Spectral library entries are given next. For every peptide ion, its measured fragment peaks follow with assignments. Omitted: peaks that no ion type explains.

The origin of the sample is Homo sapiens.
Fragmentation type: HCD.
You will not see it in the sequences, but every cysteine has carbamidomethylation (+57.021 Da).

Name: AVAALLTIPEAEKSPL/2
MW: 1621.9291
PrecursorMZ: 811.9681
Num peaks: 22
143.12 177 a2
171.11 249 b2
229.15 597 y2
242.15 458 b3
256.17 150 int AAL
298.14 120 int PEA
313.19 440 b4
398.28 186 a5
426.27 416 b5
427.18 315 int PEAE
444.28 150 y4
539.36 172 b6
555.28 524 int PEAEK
622.39 535 b7-H2O
642.31 619 int PEAEKS
735.48 141 b8-H2O
755.39 115 y7-H2O
870.46 999 y8
983.54 199 y9
1084.59 220 y10
1197.67 190 y11
1394.79 149 b14
Probability: 0.99